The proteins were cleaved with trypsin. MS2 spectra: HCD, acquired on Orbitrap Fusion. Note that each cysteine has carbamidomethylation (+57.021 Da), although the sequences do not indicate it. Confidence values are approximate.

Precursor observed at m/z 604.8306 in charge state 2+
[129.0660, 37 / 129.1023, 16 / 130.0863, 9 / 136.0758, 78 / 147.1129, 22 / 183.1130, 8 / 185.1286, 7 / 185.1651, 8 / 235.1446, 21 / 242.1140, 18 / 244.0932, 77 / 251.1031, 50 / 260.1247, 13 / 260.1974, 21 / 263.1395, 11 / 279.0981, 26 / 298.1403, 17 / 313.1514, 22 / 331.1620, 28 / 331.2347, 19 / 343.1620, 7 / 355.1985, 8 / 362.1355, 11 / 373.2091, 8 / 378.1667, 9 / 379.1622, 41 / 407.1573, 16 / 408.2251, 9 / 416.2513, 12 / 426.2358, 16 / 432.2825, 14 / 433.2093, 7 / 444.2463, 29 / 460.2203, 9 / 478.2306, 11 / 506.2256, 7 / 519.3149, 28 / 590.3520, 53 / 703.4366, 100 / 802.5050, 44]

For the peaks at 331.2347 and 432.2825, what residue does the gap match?
Difference 101.0478, in line with threonine (T) (residue mass 101.0477).

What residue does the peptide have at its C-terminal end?
It is lysine (K).

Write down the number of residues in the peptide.
Its length is 12 residues.

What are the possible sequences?
GADYVIASTAIK
Match confidence: very strong, 99%

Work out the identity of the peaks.
y1 147.1129, y2 260.1974, y3 331.2347, y4 432.2825, y5 519.3149, y6 590.3520, y7 703.4366, y8 802.5050, b2 129.0660, b3 244.0932, b4 407.1573, b5 506.2256, y1-H2O 129.1023, y1-NH3 130.0863, a4 379.1622, a5 478.2306, IA internal 185.1286, YV-CO internal 235.1446, AST-H2O internal 242.1140, DY-CO internal 251.1031, AST internal 260.1247, YV internal 263.1395, DY internal 279.0981, ASTA internal 331.1620, IAST internal 373.2091, DYV internal 378.1667, imm. Y 136.0758

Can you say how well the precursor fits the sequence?
Theoretical m/z 604.8297; mass error +1.5 ppm.

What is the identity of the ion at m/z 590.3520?
The m/z 590.3520 peak is y6, meaning the last 6 residues (ASTAIK), charge 1+.

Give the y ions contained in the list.
y1, y2, y3, y4, y5, y6, y7 and y8.